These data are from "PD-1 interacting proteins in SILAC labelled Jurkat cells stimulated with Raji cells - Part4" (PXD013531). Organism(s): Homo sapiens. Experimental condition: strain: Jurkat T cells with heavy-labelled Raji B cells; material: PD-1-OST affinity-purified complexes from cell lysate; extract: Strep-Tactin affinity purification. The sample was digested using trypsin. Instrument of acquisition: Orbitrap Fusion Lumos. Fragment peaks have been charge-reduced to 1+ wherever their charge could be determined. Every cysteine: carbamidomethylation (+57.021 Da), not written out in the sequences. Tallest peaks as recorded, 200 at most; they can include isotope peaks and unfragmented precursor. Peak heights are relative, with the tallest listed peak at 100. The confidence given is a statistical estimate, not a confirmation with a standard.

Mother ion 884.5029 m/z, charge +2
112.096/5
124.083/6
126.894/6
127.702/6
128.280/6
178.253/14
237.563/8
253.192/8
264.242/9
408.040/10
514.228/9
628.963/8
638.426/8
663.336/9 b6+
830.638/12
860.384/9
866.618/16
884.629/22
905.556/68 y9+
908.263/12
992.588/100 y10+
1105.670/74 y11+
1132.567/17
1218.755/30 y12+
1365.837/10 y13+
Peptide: SLDSFLLSPEAAVGLLK(+8)
Confidence: good, 90%
Modifications: a heavy SILAC label on K17
Formula: C75[13C]6H134N16[15N]2O25
Calculated monoisotopic mass: 1766.9910 Da
Error: +0.2 ppm
Matched intensity: 61%
Cleavages seen: 5 of 16
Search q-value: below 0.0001
Taxon: Homo sapiens
Observed mass: 1766.991 Da
Residues whose order the peaks leave open: S1-S4, P9-K17